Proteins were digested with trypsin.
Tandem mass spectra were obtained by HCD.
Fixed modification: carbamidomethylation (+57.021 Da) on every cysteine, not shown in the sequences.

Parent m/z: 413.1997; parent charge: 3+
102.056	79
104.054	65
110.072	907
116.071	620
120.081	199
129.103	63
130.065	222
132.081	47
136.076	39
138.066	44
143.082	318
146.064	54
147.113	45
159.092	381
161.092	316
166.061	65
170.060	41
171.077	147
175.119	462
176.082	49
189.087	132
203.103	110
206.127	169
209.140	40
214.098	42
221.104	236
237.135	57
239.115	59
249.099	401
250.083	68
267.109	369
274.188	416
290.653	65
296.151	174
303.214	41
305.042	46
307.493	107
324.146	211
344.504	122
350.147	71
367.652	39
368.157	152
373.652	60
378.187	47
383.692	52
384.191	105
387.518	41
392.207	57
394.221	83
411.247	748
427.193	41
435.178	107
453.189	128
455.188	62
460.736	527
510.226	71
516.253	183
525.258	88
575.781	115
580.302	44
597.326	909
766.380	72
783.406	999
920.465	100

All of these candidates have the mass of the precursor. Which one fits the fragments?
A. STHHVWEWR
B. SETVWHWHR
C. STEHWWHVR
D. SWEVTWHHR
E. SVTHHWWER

Chosen: C (STEHWWHVR). A count of matched b and y ions gives 4 for A, 4 for B, 13 for C, 2 for D and 2 for E.

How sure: 99%
What each peak is:
  102.056 imm E
  110.072 imm H
  159.092 imm W
  161.092 a(2)
  171.077 b(2)-H2O
  175.119 y(1)
  189.087 b(2)
  206.127 y(3)^2
  209.140 int. HV-CO
  237.135 int. HV
  239.115 int. EH-CO
  249.099 int. EH-H2O
  267.109 int. EH
  274.188 y(2)
  290.653 y(4)-NH3^2
  296.151 int. HW-CO
  307.493 y(6)^3
  324.146 int. HW
  350.147 int. TEH-H2O
  368.157 int. TEH
  383.692 y(5)-NH3^2
  384.191 y(8)^3
  392.207 y(5)^2
  394.221 y(3)-NH3
  411.247 y(3)
  427.193 a(4)
  435.178 int. EHW-H2O
  453.189 int. EHW
  455.188 b(4)
  460.736 y(6)^2
  510.226 int. HWW
  516.253 y(7)-H2O^2
  525.258 y(7)^2
  575.781 y(8)^2
  580.302 y(4)-NH3
  597.326 y(4)
  766.380 y(5)-NH3
  783.406 y(5)
  920.465 y(6)